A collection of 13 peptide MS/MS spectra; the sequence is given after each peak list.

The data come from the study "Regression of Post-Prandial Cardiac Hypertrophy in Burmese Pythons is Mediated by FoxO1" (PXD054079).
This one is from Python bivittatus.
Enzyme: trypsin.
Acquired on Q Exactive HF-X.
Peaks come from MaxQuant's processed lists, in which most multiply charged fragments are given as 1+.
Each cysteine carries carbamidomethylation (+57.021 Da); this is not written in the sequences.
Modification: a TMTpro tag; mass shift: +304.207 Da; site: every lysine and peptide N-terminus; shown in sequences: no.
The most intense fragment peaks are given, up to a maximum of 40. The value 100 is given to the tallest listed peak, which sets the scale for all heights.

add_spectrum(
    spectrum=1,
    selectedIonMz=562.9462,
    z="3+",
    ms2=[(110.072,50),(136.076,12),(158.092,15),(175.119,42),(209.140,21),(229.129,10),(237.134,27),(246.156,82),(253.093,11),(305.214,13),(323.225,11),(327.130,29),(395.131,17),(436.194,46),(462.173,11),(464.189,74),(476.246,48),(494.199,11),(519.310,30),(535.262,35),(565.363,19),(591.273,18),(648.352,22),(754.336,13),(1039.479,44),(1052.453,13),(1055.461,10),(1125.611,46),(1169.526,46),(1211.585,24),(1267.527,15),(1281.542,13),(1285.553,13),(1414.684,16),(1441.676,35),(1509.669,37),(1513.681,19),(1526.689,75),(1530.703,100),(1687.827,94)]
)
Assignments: y(2)+ = 246.156; y(4)+ = 476.246; y(8)+ = 1039.479; y(1)+ = 175.119; b(9)+ = 1441.676; b(2)+ = 519.310; b(7)+ = 1211.585; b(3)+ = 648.352; y(5)+ = 591.273; y(1)-NH3+ = 158.092; y(6)+ = 754.336; cleaved tag = 305.214; Imm-Y = 136.076; y(2)-NH3+ = 229.129
Top hit: VDEERYDTEAR 99%
Monoisotopic mass: 1685.8181 Da | Precursor mass error: -0.8 ppm | Explained intensity: 32% | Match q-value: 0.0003 | From protein: Troponin I, cardiac muscle (TNNI3, A0A9F2WJI2)

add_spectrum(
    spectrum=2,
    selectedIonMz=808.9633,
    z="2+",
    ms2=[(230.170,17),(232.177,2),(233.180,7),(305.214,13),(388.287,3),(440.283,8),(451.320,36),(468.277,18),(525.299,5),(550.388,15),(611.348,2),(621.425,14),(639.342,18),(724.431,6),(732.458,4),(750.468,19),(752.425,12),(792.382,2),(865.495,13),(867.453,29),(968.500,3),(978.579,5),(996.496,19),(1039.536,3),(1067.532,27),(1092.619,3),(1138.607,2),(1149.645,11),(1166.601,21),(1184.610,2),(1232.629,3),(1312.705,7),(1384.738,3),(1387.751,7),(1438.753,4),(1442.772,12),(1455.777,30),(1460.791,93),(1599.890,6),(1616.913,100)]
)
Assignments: p+ = 1616.913; y(1)+ = 451.320; b(5)+ = 867.453; b(7)+ = 1067.532; b(8)+ = 1166.601; b(6)+ = 996.496; y(4)+ = 750.468; b(1)+ = 468.277; b(3)+ = 639.342; y(2)+ = 550.388; y(3)+ = 621.425; y(5)+ = 865.495; cleaved tag = 305.214; b(4)+ = 752.425; y(8)+ = 1149.645; a(1)+ = 440.283; a(4)+ = 724.431; b(2)+ = 525.299; y(6)+ = 978.579; y(4)-H2O+ = 732.458; a(6)+ = 968.500; a(7)+ = 1039.536; y(7)+ = 1092.619; a(3)+ = 611.348; a(8)+ = 1138.607
Top hit: YGNIDEAVK 99%
Monoisotopic mass: 1615.9067 Da | Precursor mass error: +3.3 ppm | Explained intensity: 67% | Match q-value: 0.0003 | From protein: Carbonic anhydrase (LOC103065165, A0A9F2QXY8)

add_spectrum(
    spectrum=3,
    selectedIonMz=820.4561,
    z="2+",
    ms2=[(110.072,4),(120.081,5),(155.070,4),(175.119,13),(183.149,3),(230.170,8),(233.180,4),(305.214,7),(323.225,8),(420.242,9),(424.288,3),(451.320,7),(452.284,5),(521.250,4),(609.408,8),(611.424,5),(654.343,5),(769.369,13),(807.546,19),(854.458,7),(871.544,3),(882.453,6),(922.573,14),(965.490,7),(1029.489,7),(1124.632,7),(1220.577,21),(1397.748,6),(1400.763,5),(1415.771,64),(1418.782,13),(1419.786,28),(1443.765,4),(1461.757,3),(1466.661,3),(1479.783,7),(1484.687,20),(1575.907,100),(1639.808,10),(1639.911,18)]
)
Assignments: y(7)-CH4SO+ = 807.546; p+ = 1639.911; y(8)-CH4SO+ = 922.573; y(1)+ = 175.119; b(4)+ = 769.369; b(6)+ = 1029.489; b(6)-CH4SO+ = 965.490; a(5)+ = 854.458; y(10)-CH4SO+ = 1124.632; cleaved tag = 305.214; b(5)+ = 882.453; b(1)+ = 452.284; Imm-F = 120.081; b(3)+ = 654.343; y(5)+ = 611.424; a(1)+ = 424.288; y(7)+ = 871.544
Top hit: FSDDIM(ox)PLLLR 90%
Monoisotopic mass: 1638.8976 Da | Precursor mass error: +0.0 ppm | Explained intensity: 30% | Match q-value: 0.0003 | From protein: Importin-4-like (LOC103058824, A0A9F2RE93)

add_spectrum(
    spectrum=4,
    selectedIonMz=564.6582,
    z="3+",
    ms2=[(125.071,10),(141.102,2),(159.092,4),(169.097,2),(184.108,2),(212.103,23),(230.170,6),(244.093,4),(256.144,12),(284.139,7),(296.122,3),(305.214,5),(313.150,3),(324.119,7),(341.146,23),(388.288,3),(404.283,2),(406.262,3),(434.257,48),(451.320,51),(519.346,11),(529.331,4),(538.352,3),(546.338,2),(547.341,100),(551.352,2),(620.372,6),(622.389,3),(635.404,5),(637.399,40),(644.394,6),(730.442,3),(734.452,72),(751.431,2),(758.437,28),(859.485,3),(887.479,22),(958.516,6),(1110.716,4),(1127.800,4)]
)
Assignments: b(2)+ = 547.341; y(3)+ = 734.452; y(1)+ = 451.320; b(1)+ = 434.257; y(2)+ = 637.399; b(4)+ = 758.437; int PNE = 341.146; int PN = 212.103; b(5)+ = 887.479; int PW-CO = 256.144; a(2)+ = 519.346; int PW = 284.139; b(6)+ = 958.516; b(3)+ = 644.394; y(2)-NH3+ = 620.372; cleaved tag = 305.214; Imm-W = 159.092; b(2)-H2O+ = 529.331; int NE = 244.093; a(1)+ = 406.262; a(5)+ = 859.485; a(4)+ = 730.442; int AP-CO = 141.102; int PN-CO = 184.108; int AP = 169.097
Top hit: EIPNEAPWK 99%
Monoisotopic mass: 1690.9540 Da | Precursor mass error: -0.7 ppm | Explained intensity: 89% | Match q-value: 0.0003 | From protein: Amine oxidase (LOC103061946, A0A9F2WLM8)

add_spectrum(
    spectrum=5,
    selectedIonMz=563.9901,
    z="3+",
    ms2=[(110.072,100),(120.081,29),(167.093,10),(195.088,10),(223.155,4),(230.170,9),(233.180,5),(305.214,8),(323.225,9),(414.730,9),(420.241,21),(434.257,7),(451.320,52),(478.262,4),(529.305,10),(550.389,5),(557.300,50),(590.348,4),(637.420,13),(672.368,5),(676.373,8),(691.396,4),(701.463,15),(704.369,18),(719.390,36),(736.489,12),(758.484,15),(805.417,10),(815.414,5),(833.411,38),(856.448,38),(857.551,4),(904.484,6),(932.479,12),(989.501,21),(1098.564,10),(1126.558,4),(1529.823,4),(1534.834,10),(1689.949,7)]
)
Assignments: Imm-H = 110.072; y(1)+ = 451.320; b(2)+ = 557.300; b(4)+ = 833.411; Imm-F = 120.081; b(6)+ = 989.501; b(1)+ = 420.241; b(3)+ = 704.369; y(4)+ = 758.484; y(3)+ = 701.463; b(5)+ = 932.479; a(2)+ = 529.305; int GH = 195.088; a(4)+ = 805.417; a(7)+ = 1098.564; int GH-CO = 167.093; cleaved tag = 305.214; a(3)+ = 676.373; p+ = 1689.949; a(5)+ = 904.484; y(5)+ = 857.551; b(7)+ = 1126.558
Top hit: DHFEVGHLK 99%
Monoisotopic mass: 1688.9495 Da | Precursor mass error: -0.6 ppm | Explained intensity: 72% | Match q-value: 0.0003 | From protein: Xin actin-binding repeat-containing protein 1-like (LOC103065898, A0A9F5MTW9)

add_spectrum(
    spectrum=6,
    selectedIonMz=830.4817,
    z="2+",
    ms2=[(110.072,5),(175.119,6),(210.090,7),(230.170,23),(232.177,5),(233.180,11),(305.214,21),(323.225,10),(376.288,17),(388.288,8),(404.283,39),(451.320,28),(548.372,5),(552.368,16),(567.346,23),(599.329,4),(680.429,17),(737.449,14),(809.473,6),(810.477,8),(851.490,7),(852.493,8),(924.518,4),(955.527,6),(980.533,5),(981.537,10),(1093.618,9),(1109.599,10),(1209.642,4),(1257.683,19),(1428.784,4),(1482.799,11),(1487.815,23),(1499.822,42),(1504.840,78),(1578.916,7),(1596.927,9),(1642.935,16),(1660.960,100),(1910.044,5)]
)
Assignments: b(1)+ = 404.283; y(1)+ = 451.320; b(2)+ = 567.346; cleaved tag = 305.214; b(3)+ = 680.429; a(1)+ = 376.288; y(2)+ = 552.368; y(4)+ = 737.449; y(7)+ = 1093.618; y(5)+ = 851.490; b(4)+ = 809.473; b(6)+ = 980.533; b(8)+ = 1209.642
Top hit: VYLENGQTK 99%
Monoisotopic mass: 1658.9489 Da | Precursor mass error: -0.0 ppm | Explained intensity: 32% | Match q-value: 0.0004

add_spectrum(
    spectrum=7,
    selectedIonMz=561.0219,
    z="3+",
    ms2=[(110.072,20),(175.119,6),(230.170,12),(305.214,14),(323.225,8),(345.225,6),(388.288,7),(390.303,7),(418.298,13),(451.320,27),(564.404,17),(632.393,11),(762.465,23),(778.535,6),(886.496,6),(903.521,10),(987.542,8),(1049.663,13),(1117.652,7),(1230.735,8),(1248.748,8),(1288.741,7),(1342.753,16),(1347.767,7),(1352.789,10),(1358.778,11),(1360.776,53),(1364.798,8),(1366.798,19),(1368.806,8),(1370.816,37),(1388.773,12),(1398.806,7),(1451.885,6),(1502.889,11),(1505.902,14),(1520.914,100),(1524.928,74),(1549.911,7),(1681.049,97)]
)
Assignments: p+ = 1681.049; y(1)+ = 451.320; y(2)+ = 564.404; cleaved tag = 305.214; y(6)+ = 1049.663; b(1)+ = 418.298; b(3)+ = 632.393; b(5)+ = 903.521; b(8)+ = 1230.735; b(6)-NH3+ = 987.542; b(7)+ = 1117.652; a(1)+ = 390.303; b(5)-NH3+ = 886.496; y(4)+ = 778.535
Top hit: LVDRDTLLK 99%
Monoisotopic mass: 1680.0431 Da | Precursor mass error: +0.5 ppm | Explained intensity: 33% | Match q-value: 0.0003 | From protein: Cysteine--tRNA ligase, cytoplasmic (CARS, A0A9F2QX75)

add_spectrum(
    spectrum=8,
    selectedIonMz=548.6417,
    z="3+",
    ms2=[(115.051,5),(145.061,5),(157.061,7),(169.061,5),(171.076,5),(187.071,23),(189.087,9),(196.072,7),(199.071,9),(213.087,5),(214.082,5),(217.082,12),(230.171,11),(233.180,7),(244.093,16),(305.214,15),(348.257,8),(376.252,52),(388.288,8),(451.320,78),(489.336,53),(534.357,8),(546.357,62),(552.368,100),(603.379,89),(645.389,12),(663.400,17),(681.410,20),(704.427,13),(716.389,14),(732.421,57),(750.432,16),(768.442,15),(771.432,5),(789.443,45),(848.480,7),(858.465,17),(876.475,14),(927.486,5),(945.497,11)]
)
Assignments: y(2)+ = 552.368; b(4)+ = 603.379; y(1)+ = 451.320; b(3)+ = 546.357; b(5)+ = 732.421; b(2)+ = 489.336; b(1)+ = 376.252; b(6)+ = 789.443; int GE = 187.071; y(3)+ = 681.410; b(7)-H2O+ = 858.465; y(3)-H2O+ = 663.400; int GGE = 244.093; y(4)-H2O+ = 750.432; y(4)+ = 768.442; cleaved tag = 305.214; b(7)+ = 876.475; a(5)+ = 704.427; int SE = 217.082; b(8)-H2O+ = 945.497; int SE-CO = 189.087; int SE-H2O = 199.071; a(1)+ = 348.257; y(2)-H2O+ = 534.357; a(7)+ = 848.480; int GG = 115.051; b(6)-H2O+ = 771.432; int GE-H2O = 169.061; int GS = 145.061
Top hit: ALGGEGSSETK 99%
Monoisotopic mass: 1642.9023 Da | Precursor mass error: +0.6 ppm | Explained intensity: 90% | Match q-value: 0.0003 | From protein: Alpha-2-macroglobulin (LOC103057914, A0A9F5J5F3)

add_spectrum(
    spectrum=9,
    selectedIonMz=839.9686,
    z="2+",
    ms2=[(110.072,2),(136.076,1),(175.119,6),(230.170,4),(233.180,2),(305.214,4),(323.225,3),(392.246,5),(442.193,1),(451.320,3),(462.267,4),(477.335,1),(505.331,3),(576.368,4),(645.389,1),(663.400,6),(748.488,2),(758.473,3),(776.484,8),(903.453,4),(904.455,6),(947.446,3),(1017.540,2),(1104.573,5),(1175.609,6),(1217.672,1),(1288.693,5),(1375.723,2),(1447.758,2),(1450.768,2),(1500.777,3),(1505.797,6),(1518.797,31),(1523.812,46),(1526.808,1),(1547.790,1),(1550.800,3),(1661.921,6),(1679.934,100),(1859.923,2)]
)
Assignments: b(5)+ = 776.484; y(1)+ = 175.119; b(4)+ = 663.400; b(1)+ = 392.246; y(4)+ = 462.267; b(3)+ = 576.368; y(8)+ = 903.453; cleaved tag = 305.214; b(2)+ = 505.331; b(5)-H2O+ = 758.473; a(5)+ = 748.488; b(4)-H2O+ = 645.389; a(2)+ = 477.335; b(9)+ = 1217.672
Top hit: SLASLPSQESLSR 99%
Monoisotopic mass: 1677.9222 Da | Precursor mass error: +0.3 ppm | Explained intensity: 17% | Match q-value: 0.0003 | From protein: Nuclear mitotic apparatus protein 1 isoform X1 (NUMA1, A0A9F5J818)

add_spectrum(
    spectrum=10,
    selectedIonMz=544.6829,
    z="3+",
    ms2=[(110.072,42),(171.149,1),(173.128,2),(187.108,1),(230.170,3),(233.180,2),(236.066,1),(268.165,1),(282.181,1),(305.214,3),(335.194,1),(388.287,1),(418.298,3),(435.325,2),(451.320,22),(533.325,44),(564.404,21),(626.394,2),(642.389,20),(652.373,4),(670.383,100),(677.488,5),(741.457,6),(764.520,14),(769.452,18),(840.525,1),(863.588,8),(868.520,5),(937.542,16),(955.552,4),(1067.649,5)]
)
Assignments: b(3)+ = 670.383; b(2)+ = 533.325; Imm-H = 110.072; y(1)+ = 451.320; y(2)+ = 564.404; a(3)+ = 642.389; b(4)+ = 769.452; b(6)-H2O+ = 937.542; y(4)+ = 764.520; y(5)+ = 863.588; a(4)+ = 741.457; y(3)+ = 677.488; b(5)+ = 868.520; b(6)+ = 955.552; b(3)-H2O+ = 652.373; b(1)+ = 418.298; cleaved tag = 305.214; a(5)+ = 840.525; int VS = 187.108
Top hit: LDHVVSIIK 99%
Monoisotopic mass: 1631.0267 Da | Precursor mass error: +0.1 ppm | Explained intensity: 94% | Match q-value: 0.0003 | From protein: type I protein arginine methyltransferase (PRMT1, A0A9F2R427)

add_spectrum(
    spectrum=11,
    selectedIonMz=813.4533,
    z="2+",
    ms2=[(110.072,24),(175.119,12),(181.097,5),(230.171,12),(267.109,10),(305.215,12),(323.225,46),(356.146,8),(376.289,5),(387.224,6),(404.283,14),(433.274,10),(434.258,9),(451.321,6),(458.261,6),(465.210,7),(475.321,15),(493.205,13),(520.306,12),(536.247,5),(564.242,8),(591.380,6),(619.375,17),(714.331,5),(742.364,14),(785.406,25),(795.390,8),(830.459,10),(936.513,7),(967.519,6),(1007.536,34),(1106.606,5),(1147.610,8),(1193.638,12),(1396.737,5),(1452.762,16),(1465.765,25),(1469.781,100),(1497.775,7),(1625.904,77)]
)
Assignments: p+ = 1625.904; y(9)+ = 1007.536; b(3)+ = 619.375; y(1)+ = 175.119; y(11)+ = 1193.638; b(2)+ = 520.306; cleaved tag = 305.215; b(1)+ = 433.274; b(6)+ = 936.513; a(3)+ = 591.380; y(10)+ = 1106.606
Top hit: QSVPYGMATVIR 90%
Monoisotopic mass: 1624.8932 Da | Precursor mass error: -0.7 ppm | Explained intensity: 32% | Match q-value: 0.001 | From protein: Junctophilin-1-like (LOC103059960, A0A9F2RDZ5)

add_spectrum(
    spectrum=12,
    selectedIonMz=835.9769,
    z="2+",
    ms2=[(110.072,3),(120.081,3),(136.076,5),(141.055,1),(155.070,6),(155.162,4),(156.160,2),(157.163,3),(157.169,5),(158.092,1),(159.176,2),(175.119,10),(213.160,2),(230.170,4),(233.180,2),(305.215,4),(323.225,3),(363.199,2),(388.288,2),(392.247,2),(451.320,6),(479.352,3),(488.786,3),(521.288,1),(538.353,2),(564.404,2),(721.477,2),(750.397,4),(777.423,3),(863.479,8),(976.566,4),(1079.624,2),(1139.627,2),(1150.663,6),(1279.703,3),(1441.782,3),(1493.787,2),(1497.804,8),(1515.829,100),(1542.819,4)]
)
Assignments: y(1)+ = 175.119; b(6)+ = 863.479; y(10)+ = 1150.663; Imm-Y = 136.076; b(7)+ = 976.566; b(5)+ = 750.397; cleaved tag = 305.215; y(11)+ = 1279.703; b(1)+ = 392.247; y(9)+ = 1079.624; b(8)+ = 1139.627; b(2)+ = 521.288; y(1)-NH3+ = 158.092
Top hit: SEASALLYLLMR 99%
Monoisotopic mass: 1669.9398 Da | Precursor mass error: -0.3 ppm | Explained intensity: 22% | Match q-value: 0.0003 | From protein: Dedicator of cytokinesis protein 11 (DOCK11, A0A9F5JG83)

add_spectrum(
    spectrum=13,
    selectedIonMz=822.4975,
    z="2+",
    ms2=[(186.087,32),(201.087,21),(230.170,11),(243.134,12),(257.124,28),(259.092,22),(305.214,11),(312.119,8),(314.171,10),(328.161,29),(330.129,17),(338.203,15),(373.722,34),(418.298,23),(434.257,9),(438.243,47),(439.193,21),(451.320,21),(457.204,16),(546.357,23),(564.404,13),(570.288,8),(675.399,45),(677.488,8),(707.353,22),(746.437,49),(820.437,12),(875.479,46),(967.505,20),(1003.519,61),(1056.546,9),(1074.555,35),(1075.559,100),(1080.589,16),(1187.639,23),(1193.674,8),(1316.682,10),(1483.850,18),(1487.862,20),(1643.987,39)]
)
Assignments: p+ = 1643.987; b(4)+ = 707.353; y(1)+ = 451.320; b(6)+ = 967.505; b(7)+ = 1080.589; y(2)+ = 564.404; b(5)+ = 820.437; cleaved tag = 305.214; b(1)+ = 434.257; y(3)+ = 677.488; b(8)+ = 1193.674
Top hit: EGTDIFIIK 90%
Monoisotopic mass: 1642.9791 Da | Precursor mass error: +0.8 ppm | Explained intensity: 18% | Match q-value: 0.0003 | From protein: Elongation factor-like 1 (EFL1, A0A9F5J113)